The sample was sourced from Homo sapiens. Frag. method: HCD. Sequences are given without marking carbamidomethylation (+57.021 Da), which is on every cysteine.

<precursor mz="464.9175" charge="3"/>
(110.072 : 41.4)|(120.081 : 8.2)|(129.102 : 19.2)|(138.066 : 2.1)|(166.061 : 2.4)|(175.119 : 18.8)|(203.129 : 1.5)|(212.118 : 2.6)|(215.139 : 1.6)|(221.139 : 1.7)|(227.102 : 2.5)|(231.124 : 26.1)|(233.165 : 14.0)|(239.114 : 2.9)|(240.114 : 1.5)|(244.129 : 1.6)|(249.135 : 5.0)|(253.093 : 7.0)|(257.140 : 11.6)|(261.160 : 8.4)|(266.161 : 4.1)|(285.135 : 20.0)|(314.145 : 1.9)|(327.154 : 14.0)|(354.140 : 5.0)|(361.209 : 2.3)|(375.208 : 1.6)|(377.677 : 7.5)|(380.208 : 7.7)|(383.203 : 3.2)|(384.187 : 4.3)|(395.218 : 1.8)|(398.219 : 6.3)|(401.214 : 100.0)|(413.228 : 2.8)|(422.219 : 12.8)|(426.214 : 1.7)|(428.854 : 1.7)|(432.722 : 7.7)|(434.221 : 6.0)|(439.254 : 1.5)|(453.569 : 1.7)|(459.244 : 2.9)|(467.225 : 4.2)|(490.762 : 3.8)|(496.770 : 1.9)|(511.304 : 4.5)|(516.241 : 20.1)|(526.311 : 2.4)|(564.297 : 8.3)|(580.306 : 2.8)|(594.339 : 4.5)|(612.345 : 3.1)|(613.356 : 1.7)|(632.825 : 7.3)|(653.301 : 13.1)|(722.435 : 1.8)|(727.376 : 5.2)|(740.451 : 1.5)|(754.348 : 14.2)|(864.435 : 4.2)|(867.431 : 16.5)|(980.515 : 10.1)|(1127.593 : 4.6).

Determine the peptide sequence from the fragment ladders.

The precursor sits at m/z 464.9175 with charge 3+, so the neutral mass is 1391.731 Da.

y fragments, read from the C-terminus, starting with one water and one proton (19.018):
y1 175.119: +156.101 = R
y3 401.214: +226.095 = a mass that would fit E + P
y4 516.241: +115.027 = D
y5 653.301: +137.060 = H
y6 754.348: +101.047 = T
y7 867.431: +113.083 = L/I
y8 980.515: +113.084 = L/I
y9 1127.593: +147.078 = F
Last y ion to whole peptide (MH+): 265.14 = a mass that would fit H + K

b fragments, read from the N-terminus, starting with one proton (1.007):
b2 266.161: +265.154 = a mass that would fit H + K
b3 413.228: +147.067 = F
b4 526.311: +113.083 = L/I
b6 740.451: +214.140 = a mass that would fit L/I + T

Putting the steps together: <gap 265.154>FLLTHD<gap 226.095>R. This is not a full sequence. L = Leu or Ile.

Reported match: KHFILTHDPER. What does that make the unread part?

265.154: KH, 265.154 by calculation
226.095: PE, 226.095 by calculation
Calculated mass 1391.731 Da; observed 1391.731 Da.

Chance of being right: 0.99
Peak identities:
110.072 → imm H
120.081 → imm F
175.119 → y1
215.139 → int LT
227.102 → int PE
233.165 → int FI-CO
239.114 → int TH
249.135 → b2-NH3
253.093 → int HD
257.140 → int HF-CO
261.160 → int FI
266.161 → b2
285.135 → int HF
327.154 → y5^2
354.140 → int THD
377.677 → y6^2
383.203 → y3-H2O
384.187 → y3-NH3
395.218 → b3-H2O
398.219 → int HFI
401.214 → y3
413.228 → b3
422.219 → y10^3
434.221 → y7^2
439.254 → b7^2
459.244 → precursor-NH3^3
467.225 → int LTHD
490.762 → y8^2
496.770 → b8^2
511.304 → int HFIL
516.241 → y4
526.311 → b4
564.297 → y9^2
632.825 → y10^2
653.301 → y5
722.435 → b6-H2O
740.451 → b6
754.348 → y6
867.431 → y7
980.515 → y8
1127.593 → y9